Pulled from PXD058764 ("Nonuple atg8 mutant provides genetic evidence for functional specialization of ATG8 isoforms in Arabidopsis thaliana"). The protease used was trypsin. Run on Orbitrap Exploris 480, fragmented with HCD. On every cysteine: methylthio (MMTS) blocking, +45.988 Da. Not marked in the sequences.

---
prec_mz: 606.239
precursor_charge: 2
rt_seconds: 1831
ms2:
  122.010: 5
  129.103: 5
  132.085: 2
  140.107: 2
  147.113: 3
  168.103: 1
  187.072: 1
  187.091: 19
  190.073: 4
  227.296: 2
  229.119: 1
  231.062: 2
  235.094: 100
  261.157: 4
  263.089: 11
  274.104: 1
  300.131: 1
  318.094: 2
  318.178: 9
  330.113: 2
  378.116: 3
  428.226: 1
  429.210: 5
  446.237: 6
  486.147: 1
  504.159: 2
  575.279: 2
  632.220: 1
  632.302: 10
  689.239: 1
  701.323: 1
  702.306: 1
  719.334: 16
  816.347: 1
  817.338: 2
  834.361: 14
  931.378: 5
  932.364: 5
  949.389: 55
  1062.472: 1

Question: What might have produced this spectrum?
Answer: CIDDSGEQGNK
Conf.: almost certain

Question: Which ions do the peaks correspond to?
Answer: 147.113 y1 | 261.157 y2 | 318.178 y3 | 446.237 y4 | 575.279 y5 | 632.302 y6 | 719.334 y7 | 834.361 y8 | 949.389 y9 | 1062.472 y10 | 263.089 b2 | 378.116 b3 | 129.103 y1-H2O | 428.226 y4-H2O | 429.210 y4-NH3 | 701.323 y7-H2O | 702.306 y7-NH3 | 816.347 y8-H2O | 817.338 y8-NH3 | 931.378 y9-H2O | 932.364 y9-NH3 | 122.010 a1 | 235.094 a2 | 187.072 int. GE | 229.119 int. ID | 231.062 int. DD | 274.104 int. SGE | 300.131 int. QGN | 318.094 int. DDS